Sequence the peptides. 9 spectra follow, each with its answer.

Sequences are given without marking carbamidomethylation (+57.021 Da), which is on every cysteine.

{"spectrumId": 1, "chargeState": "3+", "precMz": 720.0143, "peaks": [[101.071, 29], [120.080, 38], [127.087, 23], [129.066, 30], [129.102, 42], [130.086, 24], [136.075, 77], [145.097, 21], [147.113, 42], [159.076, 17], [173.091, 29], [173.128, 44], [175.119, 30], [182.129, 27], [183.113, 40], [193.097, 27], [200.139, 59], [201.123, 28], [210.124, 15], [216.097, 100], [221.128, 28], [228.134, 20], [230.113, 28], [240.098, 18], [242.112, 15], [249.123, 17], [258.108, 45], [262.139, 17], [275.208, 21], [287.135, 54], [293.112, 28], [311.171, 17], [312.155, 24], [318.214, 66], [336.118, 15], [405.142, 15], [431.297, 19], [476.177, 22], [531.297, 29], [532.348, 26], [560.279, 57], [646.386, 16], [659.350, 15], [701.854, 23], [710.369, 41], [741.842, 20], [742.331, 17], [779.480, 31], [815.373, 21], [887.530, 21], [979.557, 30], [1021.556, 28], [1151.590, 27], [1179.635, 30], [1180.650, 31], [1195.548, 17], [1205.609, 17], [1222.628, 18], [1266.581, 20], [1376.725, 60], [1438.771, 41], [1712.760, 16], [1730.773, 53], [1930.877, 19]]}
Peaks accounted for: y1 147.113; y2 262.139; y10 1195.548; y11 1266.581; y13^2+ 741.842; y14^2+ 815.373; y15 1730.773; y17 1930.877; b2 228.134; y1-H2O 129.102; y1-NH3 130.086; y15-H2O 1712.760; b2-H2O 210.124; b3-H2O 311.171; b3-NH3 312.155; b6-NH3 659.350; a1 101.071; a2 200.139; immonium F 120.080
Likeliest peptide: QVTVTFTDANGEQKETFDK (strong)
Calculated monoisotopic mass: 2157.0226 Da | Cleavages seen: 8 of 18 | Observed mass: 2157.021 Da

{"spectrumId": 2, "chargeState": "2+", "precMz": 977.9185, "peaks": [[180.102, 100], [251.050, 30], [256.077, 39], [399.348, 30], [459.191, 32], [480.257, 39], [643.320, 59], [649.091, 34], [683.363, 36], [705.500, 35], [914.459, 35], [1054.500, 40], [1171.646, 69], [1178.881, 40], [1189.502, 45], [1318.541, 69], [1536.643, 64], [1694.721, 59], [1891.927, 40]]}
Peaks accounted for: y4 480.257; y5 643.320; y10 1189.502; y11 1318.541; y13 1536.643; y15 1694.721
Likeliest peptide: LM[Oxidation]GTFAEDCAEAYGFTR (strong)
Calculated monoisotopic mass: 1953.8237 Da | Cleavages seen: 6 of 16 | Observed mass: 1953.822 Da

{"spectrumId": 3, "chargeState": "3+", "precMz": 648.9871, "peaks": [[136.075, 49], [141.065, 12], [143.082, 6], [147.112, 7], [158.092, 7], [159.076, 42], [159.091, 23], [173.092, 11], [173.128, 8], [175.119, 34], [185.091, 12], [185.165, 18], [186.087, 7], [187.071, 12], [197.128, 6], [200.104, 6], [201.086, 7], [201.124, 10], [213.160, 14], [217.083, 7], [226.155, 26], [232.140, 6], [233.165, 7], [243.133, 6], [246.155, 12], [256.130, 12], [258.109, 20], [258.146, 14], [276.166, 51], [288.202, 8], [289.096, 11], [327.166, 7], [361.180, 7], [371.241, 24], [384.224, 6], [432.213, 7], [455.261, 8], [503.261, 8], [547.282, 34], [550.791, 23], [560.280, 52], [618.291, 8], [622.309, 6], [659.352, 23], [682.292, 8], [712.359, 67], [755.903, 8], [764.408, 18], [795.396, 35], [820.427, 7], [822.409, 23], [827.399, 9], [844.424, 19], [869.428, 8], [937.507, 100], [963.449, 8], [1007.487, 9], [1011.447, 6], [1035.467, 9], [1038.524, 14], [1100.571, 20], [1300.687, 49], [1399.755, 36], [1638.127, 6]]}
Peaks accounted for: y1 175.119; y3 371.241; y6 712.359; y8 937.507; y9 1100.571; y9^2+ 550.791; y11 1300.687; y12 1399.755; y13^2+ 764.408; y14^2+ 844.424; b3 258.109; y1-NH3 158.092; y13-NH3^2+ 755.903; int(GE-CO) 159.076; int(SL-CO) 173.128; int(GE) 187.071; int(VP) 197.128; int(SL) 201.124; int(PK) 226.155; int(CQ) 289.096; immonium Y 136.075
Likeliest peptide: AGECQVSLYPKPEDVPR (very strong)
Calculated monoisotopic mass: 1943.9411 Da | Cleavages seen: 9 of 16 | Observed mass: 1943.939 Da

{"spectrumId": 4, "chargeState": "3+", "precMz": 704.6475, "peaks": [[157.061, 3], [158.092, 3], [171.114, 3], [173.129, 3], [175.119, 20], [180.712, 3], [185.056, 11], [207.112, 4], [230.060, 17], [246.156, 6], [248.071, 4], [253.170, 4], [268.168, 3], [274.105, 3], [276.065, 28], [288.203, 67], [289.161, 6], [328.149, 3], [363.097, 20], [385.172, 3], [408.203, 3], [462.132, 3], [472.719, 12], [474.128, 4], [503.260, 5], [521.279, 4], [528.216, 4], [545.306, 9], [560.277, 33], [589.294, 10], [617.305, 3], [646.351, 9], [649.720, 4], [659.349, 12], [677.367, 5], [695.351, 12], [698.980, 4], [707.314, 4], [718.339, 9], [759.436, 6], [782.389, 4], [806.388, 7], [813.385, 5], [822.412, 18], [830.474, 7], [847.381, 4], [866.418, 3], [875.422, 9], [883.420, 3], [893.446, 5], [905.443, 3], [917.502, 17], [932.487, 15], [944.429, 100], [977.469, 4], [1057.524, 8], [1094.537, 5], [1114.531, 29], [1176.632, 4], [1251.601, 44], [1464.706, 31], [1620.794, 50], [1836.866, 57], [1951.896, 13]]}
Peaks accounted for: y1 175.119; y2 288.203; y5 589.294; y6 718.339; y7 847.381; y8 944.429; y8^2+ 472.719; y9 1057.524; y10 1114.531; y11 1251.601; y14 1464.706; y15^2+ 782.389; y16 1620.794; y17^2+ 875.422; y18 1836.866; y19 1951.896; b2 276.065; b3 363.097; b11^2+ 528.216; y1-NH3 158.092; y11-H2O^2+ 617.305; y13-H2O^2+ 695.351; y17-H2O^2+ 866.418; b4-H2O 474.128; a2 248.071; precursor-NH3^3+ 698.980; int(GL) 171.114; int(SEG) 274.105
Likeliest peptide: CDSEGVGGVHGLPEEGEDIR (very strong)
Calculated monoisotopic mass: 2110.9226 Da | Cleavages seen: 15 of 19 | Observed mass: 2110.921 Da

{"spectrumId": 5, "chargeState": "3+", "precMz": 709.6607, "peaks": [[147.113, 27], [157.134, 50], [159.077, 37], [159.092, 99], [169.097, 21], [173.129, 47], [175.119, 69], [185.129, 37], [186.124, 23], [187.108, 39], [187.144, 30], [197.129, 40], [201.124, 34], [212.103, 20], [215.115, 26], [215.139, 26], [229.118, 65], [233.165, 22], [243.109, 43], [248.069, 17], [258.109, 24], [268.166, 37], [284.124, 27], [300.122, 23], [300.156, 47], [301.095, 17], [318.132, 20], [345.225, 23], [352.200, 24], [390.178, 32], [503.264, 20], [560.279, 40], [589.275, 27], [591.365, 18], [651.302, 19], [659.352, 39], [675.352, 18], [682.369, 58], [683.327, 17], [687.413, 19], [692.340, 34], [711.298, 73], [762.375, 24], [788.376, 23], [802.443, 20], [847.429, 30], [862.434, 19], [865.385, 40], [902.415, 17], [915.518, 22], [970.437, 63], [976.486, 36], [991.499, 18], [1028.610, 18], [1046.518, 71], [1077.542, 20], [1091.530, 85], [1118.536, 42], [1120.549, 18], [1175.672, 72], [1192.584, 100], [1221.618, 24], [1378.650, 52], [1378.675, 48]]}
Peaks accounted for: y1 147.113; y5 675.352; y6 762.375; y9 1091.530; y10 1192.584; y11 1378.675; b2 159.077; y13-NH3^2+ 788.376; b3-H2O 301.095; int(SET-H2O) 300.122; int(SET) 318.132; immonium W 159.092
Likeliest peptide: GTCSETIWTTDLSHEYVK (strong)
Calculated monoisotopic mass: 2125.9626 Da | Cleavages seen: 7 of 17 | Observed mass: 2125.960 Da

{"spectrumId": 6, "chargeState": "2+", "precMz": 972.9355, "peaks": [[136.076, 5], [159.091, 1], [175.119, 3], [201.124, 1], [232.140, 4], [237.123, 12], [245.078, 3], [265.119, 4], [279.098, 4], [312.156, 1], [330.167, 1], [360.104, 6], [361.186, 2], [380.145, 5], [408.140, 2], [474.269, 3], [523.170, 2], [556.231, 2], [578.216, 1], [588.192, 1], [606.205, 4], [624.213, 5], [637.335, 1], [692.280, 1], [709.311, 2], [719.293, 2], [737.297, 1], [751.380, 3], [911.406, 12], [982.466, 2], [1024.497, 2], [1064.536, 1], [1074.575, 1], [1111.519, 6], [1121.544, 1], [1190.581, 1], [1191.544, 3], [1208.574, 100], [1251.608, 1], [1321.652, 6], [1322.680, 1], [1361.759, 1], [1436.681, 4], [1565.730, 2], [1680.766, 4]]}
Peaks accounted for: y1 175.119; y2 232.140; y3 361.186; y4 474.269; y5 637.335; y6 751.380; y7 911.406; y8 1024.497; y9 1111.519; y10 1208.574; y11 1321.652; y12 1436.681; y13 1565.730; y14 1680.766; b2 265.119; b3 380.145; b5 624.213; b6 737.297; y10-H2O 1190.581; y10-NH3 1191.544; b5-H2O 606.205; b6-H2O 719.293; a2 237.123; int(SI) 201.124; int(DE) 245.078; int(YD) 279.098; int(DED) 360.104; int(YDE) 408.140; int(YDED) 523.170; immonium Y 136.076
Likeliest peptide: TYDEDLPSICNYLEGR (very strong)
Calculated monoisotopic mass: 1943.8571 Da | Cleavages seen: 14 of 15 | Observed mass: 1943.856 Da

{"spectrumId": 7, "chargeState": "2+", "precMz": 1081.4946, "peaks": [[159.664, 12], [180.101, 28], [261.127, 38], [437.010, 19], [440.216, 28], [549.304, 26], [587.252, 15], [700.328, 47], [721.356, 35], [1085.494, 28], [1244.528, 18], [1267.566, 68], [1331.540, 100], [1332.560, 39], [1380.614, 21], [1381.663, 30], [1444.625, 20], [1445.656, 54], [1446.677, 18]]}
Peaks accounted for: y5 549.304; y7 721.356; y11 1244.528; y12 1331.540; y13 1444.625; b2 261.127; y12-CH4SO 1267.566; b6-H2O 587.252; b7-H2O 700.328
Likeliest peptide: LM[Oxidation]DGATLLSCSEFGDAM[Oxidation]IAK (strong)
Calculated monoisotopic mass: 2160.9741 Da | Cleavages seen: 6 of 19 | Observed mass: 2160.975 Da

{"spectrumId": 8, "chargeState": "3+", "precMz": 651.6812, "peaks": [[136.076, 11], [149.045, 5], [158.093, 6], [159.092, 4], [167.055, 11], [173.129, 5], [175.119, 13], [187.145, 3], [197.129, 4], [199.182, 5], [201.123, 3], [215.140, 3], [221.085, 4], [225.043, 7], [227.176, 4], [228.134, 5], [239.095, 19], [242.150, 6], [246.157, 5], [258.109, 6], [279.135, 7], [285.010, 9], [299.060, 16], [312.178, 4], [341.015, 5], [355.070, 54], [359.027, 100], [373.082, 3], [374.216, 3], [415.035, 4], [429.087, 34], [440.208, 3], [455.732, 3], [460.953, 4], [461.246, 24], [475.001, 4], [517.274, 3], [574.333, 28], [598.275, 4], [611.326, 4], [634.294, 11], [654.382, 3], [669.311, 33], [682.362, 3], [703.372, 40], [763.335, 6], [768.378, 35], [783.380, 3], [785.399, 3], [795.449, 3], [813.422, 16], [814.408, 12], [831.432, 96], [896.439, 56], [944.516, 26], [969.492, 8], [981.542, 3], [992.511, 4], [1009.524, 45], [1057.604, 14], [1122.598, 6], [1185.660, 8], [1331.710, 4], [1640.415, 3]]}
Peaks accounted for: y1 175.119; y2 246.157; y3 374.216; y4 461.246; y5 574.333; y6 703.372; y7 831.432; y8 944.516; y9 1057.604; y10 1185.660; b5 598.275; b6 669.311; b7 768.378; b8 896.439; b9 1009.524; b10 1122.598; y1-NH3 158.093; y7-H2O 813.422; y7-NH3 814.408; b8-NH3^2+ 440.208; int(LS-CO) 173.129; int(LI-CO) 199.182; int(LS) 201.123; int(LI) 227.176; int(VQ) 228.134; int(QL) 242.150; int(QE) 258.109
Likeliest peptide: GHFQQAVQLIQELSQAR (very strong)
Calculated monoisotopic mass: 1952.0228 Da | Cleavages seen: 12 of 16 | Observed mass: 1952.022 Da

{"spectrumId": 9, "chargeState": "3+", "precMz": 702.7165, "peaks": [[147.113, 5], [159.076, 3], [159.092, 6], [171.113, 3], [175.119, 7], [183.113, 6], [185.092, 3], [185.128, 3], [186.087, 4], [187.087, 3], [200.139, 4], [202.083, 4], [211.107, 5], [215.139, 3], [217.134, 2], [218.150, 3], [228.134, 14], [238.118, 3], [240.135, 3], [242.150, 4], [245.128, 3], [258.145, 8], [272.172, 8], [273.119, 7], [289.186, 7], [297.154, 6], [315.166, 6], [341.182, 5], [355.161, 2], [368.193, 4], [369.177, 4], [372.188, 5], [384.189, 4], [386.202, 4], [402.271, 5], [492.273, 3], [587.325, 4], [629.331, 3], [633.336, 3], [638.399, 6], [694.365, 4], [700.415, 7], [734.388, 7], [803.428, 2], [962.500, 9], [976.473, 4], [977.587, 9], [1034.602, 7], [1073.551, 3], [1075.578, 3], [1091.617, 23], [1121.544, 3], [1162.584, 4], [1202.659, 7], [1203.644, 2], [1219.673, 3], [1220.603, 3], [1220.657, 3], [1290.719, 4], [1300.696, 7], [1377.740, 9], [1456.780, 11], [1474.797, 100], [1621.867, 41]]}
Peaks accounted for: y1 147.113; y2 218.150; y3 289.186; y4 402.271; y6 638.399; y9 977.587; y10 1034.602; y11 1091.617; y12 1219.673; y13 1290.719; y14 1377.740; y15 1474.797; y16 1621.867; b2 228.134; b3 315.166; b4 386.202; y12-NH3 1202.659; y15-H2O 1456.780; b2-NH3 211.107; b3-H2O 297.154; b4-H2O 368.193; b4-NH3 369.177; a2 200.139; int(SA) 159.076; int(AV) 171.113; int(PS) 185.092; int(IA) 185.128; int(QG) 186.087; int(NS) 202.083; int(FP-CO) 217.134; int(SAV-H2O) 240.135; int(FP) 245.128; int(SAV) 258.145; int(NSA) 273.119; int(NSAV) 372.188; int(PSAQ) 384.189
Likeliest peptide: LNSAVFPSAQGGPLEHVIAAK (very strong)
Calculated monoisotopic mass: 2105.1269 Da | Cleavages seen: 16 of 20 | Observed mass: 2105.128 Da

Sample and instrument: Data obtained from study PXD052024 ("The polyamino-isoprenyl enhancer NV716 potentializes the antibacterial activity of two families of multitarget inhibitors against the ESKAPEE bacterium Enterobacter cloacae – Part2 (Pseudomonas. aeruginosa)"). Organism: Pseudomonas aeruginosa BWHPSA046. The digest was prepared with trypsin. For these measurements the instrument was Q Exactive Plus. Fragment m/z values are singly charged equivalents where a charge could be assigned, and as recorded otherwise.